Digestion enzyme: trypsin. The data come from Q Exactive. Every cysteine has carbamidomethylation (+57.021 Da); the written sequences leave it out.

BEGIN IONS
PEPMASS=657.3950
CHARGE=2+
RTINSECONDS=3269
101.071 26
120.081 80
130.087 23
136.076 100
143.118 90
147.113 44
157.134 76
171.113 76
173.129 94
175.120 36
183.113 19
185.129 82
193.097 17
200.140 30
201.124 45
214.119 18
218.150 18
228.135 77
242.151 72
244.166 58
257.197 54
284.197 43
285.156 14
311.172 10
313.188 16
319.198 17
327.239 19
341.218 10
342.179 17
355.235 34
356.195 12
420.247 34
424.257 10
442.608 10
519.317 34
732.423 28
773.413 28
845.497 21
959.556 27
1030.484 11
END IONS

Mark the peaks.
147.113 = y1 +K; 218.150 = y2 +A; 319.198 = y3 +T; 420.247 = y4 +T; 519.317 = y5 +V; 732.423 = y7 +NV; 959.556 = y9 +NI; 185.129 = b2 +IA; 242.151 = b3 +G; 355.235 = b4 +L; 130.087 = y1-17; 200.140 = y2-18; 201.124 = y2-17; 157.134 = a2; 327.239 = a4; 285.156 = int GLN; 313.188 = int NVV; 341.218 = int LNI; 342.179 = int NIN; 356.195 = int AGLN

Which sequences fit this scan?
IAGLNINVVTTAK [high, 99%]

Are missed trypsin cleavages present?
No missed sites.

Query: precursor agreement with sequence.
The calculated value is m/z 657.3930, and the resulting error is +3.0 ppm.

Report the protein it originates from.
Large ribosomal subunit protein uL5 (rplE, A0AA87TFT1, Treponema medium), residues 153 to 165.